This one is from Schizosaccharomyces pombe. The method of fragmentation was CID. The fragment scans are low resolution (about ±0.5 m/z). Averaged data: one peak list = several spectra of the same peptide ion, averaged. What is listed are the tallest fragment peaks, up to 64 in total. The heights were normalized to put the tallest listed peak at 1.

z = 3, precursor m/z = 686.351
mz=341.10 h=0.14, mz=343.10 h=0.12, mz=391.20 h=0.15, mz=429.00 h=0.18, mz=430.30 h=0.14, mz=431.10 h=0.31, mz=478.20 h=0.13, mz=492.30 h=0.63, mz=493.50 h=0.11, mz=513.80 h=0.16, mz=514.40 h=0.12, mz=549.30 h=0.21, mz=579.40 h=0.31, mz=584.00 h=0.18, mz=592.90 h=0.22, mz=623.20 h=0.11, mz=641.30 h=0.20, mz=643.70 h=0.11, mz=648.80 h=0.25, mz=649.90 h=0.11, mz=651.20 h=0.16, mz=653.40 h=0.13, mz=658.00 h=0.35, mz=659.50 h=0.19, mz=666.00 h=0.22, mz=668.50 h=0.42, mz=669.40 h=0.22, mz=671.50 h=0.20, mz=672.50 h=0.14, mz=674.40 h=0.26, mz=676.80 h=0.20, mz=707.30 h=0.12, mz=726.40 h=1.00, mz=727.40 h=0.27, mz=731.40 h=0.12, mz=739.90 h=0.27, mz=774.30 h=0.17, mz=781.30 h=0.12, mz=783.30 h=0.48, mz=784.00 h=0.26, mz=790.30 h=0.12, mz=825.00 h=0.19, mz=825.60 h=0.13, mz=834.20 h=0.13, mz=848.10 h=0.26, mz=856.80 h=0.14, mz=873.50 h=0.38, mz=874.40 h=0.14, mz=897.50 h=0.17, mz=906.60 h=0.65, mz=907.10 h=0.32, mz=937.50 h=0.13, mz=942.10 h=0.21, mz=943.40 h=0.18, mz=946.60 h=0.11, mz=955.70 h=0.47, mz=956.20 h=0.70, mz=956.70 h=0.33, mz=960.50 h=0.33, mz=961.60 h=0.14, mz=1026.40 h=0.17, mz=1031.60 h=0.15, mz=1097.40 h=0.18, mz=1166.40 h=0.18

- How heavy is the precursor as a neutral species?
  Taking the proton mass 1.00728 off the m/z and then multiplying by 3 gives 2056.031 Da.

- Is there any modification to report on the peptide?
  The answer is no.

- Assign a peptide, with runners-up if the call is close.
  VGAYSYGSGLAASFFSFVVK
Confidence: very strong, 99%

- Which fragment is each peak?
  b4 = 391.20; b5 or b10(2+) = 478.20; y4 = 492.30; b11(2+) = 513.80; b12(2+) = 549.30; y5 = 579.40; b13(2+) = 592.90; b6 = 641.30; y6 = 726.40; y6+i = 727.40; b15(2+) = 739.90; b16(2+) = 783.30; y16(2+) = 834.20; b17(2+) = 856.80; y7 = 873.50; y7+i = 874.40; b18-H2O(2+) = 897.50; b18(2+) = 906.60; b19(2+) = 956.20; y8 = 960.50; y8+i = 961.60; b11 = 1026.40; y9 = 1031.60

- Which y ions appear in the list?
  y4, y5, y6, y7, y8, y9 and y16.

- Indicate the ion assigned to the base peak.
  It is y6 at m/z 726.40: the last 6 residues (FSFVVK), charge 1+.

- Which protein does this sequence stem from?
  Hydroxymethylglutaryl-CoA synthase (hcs1, P54874), residues 354 to 373.